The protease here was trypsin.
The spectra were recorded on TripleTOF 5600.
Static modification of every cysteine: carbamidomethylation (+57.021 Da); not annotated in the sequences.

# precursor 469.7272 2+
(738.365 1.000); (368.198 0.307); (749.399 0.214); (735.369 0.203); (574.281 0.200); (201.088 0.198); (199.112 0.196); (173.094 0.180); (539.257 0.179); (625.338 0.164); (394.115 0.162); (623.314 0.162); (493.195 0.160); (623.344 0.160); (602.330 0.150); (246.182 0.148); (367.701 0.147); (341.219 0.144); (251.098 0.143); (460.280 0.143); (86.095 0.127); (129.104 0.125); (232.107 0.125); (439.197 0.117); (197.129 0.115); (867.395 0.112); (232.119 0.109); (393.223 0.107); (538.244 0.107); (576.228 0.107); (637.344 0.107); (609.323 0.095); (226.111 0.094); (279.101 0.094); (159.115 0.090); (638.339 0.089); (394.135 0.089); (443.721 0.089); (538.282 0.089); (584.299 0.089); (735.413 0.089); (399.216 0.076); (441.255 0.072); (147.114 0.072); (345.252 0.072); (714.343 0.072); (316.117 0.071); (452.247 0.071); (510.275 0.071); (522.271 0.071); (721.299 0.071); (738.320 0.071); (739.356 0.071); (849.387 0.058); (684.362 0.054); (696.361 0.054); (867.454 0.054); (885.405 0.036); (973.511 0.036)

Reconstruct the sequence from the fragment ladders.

The precursor ion at m/z 469.7272 carries charge 2+, so its neutral mass is 937.440 Da.

The y ladder begins at 19.018 (water plus a proton) and is read from the C-terminus:
y1 147.114: +128.096 = K
y2 246.182: +99.068 = V
y3 345.252: +99.070 = V
y4 460.280: +115.028 = D
y5 623.344: +163.064 = Y
y6 738.365: +115.021 = D
What is left from the last y ion to MH+: 200.08 = a gap, perhaps A + E

We read the b series from the N-terminus, starting from a proton (1.007):
b2 201.088: +200.081 = a gap, perhaps A + E
b3 316.117: +115.029 = D

Partial sequence: (200.081 Da)DYDVVK.

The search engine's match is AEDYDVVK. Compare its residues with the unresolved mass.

AE weighs 200.080, for the gap of 200.081.
The peptide's calculated mass is 937.439 Da.

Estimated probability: 0.99
Ion assignments: y1-H2O at 129.104, y1 at 147.114, a2 at 173.094, b2 at 201.088, y2 at 246.182, b3 at 316.117, y3 at 345.252, y4 at 460.280, DYDV internal at 493.195, y5 at 623.344, y6 at 738.365, y7-H2O at 849.387